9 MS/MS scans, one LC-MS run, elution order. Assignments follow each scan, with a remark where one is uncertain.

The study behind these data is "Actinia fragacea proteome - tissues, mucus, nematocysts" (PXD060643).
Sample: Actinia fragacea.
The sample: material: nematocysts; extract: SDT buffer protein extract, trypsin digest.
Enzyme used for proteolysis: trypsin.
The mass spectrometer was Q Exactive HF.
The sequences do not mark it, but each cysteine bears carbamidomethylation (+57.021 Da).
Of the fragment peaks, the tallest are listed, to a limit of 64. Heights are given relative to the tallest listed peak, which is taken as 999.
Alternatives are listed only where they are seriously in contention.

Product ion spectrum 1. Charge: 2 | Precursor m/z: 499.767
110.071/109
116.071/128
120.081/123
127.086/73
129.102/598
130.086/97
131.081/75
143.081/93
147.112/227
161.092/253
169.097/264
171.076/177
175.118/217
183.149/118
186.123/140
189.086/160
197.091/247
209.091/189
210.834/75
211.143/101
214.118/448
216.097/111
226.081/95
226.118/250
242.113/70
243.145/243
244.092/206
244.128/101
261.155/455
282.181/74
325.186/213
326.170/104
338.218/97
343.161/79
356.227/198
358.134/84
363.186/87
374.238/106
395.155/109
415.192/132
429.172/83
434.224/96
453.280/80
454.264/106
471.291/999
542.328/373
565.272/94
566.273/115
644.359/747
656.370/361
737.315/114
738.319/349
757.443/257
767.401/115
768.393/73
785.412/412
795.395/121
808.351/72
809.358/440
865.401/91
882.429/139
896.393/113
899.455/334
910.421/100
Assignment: VNERMPPR, 40%; else VNNPVSSPGK, 25%; else another sequence or form, 35%
Peak annotations, taking the likeliest candidate:
175.118  y1+
186.123  a2+
197.091  b2-NH3+
214.118  b2+
343.161  b3+
656.370  y5+
767.401  y6-H2O+
768.393  y6-NH3+
785.412  y6+
882.429  y7-NH3+
899.455  y7+

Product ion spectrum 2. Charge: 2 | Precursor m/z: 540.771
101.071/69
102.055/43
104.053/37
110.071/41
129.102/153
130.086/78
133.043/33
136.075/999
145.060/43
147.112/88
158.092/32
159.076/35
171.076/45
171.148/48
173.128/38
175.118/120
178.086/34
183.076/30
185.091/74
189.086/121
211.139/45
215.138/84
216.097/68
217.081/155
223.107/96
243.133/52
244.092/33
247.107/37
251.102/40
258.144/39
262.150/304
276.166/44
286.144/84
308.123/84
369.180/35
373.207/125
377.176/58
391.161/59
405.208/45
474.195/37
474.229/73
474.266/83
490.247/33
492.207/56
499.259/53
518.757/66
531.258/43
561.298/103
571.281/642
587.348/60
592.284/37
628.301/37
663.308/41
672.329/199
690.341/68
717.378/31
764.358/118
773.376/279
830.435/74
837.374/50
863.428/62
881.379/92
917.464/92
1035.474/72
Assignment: YSDQLAQQK, 85%; else another sequence or form, 15%
Mods: none | Share of listed intensity explained: 30% | Cleavages seen: 5 of 8 | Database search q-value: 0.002 | From protein: ATPase family AAA domain-containing protein 3-like (LOC116308275, A0A6P8JDE1) | Position in protein: 147-155
Peak annotations:
101.071  immonium Q
129.102  y1-H2O+
130.086  y1-NH3+
136.075  immonium Y
147.112  y1+
223.107  a2+
251.102  b2+
258.144  y2-NH3+
474.266  y4+
587.348  y5+
830.435  y7+
917.464  y8+
Likely co-fragmented peptide: SGYTTPPDSR (2+), giving b2+ 145.060, y1+ 175.118, y2+ 262.150, b3+ 308.123, y3+ 377.176, y4+ 474.229, y5+ 571.281, y6+ 672.329, y7+ 773.376

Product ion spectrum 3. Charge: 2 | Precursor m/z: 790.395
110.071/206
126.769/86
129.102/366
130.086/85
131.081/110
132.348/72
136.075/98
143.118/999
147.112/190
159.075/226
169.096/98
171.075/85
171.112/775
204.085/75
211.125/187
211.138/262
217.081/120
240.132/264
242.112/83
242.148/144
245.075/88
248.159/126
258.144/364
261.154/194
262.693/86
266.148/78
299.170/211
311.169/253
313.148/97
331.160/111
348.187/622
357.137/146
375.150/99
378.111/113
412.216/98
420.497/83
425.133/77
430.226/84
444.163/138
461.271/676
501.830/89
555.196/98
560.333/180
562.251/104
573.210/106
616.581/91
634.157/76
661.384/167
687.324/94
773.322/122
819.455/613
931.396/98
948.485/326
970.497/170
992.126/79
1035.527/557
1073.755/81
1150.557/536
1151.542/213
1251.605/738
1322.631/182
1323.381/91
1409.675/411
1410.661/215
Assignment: no confident match

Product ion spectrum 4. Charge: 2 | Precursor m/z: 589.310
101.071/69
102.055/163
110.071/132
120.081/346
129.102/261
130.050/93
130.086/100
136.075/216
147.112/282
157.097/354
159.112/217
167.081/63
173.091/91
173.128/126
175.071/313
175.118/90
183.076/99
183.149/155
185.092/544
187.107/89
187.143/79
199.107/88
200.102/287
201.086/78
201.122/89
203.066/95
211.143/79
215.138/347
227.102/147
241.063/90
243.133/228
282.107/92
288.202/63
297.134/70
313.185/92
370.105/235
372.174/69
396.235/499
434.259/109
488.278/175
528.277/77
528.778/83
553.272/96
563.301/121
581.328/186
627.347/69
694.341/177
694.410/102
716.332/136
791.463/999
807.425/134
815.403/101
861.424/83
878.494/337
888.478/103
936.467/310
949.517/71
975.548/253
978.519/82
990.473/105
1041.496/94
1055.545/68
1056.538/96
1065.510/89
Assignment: not identified

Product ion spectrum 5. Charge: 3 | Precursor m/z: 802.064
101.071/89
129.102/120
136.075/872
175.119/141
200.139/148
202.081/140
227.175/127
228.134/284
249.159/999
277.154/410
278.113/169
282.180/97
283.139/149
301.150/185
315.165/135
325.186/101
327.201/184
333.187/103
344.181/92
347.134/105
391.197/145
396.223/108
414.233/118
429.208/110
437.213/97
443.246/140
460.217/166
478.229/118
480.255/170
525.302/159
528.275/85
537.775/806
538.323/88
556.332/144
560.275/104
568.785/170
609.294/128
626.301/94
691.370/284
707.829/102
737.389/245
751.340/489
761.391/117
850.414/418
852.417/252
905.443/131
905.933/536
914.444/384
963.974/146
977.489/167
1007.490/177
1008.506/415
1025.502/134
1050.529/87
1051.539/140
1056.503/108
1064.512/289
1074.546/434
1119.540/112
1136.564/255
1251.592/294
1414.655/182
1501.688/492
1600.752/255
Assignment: no confident match

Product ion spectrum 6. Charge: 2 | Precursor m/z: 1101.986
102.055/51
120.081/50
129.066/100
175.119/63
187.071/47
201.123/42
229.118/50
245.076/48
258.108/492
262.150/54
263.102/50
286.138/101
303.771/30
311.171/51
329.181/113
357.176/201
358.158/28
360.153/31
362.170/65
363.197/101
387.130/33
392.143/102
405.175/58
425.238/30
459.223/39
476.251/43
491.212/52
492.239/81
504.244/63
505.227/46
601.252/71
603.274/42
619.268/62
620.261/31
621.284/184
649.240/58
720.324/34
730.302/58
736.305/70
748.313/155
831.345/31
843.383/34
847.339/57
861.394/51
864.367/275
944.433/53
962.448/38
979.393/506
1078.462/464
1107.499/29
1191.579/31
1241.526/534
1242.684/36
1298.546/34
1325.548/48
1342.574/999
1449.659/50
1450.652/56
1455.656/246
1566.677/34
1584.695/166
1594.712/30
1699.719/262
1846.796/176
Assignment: unassigned

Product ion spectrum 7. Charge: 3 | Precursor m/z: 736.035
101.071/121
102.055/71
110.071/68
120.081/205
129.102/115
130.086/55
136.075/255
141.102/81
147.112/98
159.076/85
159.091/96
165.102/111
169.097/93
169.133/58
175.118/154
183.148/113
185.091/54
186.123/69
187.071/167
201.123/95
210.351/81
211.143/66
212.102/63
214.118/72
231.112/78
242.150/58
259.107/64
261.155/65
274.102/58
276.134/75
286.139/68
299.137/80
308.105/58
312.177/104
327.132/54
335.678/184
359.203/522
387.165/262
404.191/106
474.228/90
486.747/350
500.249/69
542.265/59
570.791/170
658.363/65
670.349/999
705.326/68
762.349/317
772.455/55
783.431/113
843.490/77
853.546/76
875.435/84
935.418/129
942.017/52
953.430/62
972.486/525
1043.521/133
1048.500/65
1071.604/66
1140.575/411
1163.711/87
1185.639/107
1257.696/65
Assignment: none found

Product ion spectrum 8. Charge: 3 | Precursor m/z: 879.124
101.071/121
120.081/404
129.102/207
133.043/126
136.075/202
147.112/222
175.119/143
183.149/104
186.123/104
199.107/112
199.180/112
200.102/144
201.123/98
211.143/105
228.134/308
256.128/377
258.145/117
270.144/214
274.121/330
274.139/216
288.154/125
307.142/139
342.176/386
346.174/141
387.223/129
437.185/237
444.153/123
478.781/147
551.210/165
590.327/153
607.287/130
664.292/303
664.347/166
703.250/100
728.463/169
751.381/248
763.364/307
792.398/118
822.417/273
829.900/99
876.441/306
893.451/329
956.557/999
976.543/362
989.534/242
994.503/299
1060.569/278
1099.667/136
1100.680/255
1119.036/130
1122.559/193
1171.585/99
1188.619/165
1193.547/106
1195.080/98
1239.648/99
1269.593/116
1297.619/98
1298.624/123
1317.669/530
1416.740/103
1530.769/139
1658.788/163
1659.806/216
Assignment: unidentified

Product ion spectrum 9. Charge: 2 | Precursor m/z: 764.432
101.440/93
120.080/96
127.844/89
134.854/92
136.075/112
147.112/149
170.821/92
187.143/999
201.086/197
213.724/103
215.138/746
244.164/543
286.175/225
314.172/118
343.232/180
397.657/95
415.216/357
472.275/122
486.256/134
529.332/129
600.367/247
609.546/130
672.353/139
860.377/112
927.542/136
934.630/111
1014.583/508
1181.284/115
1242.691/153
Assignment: no reliable match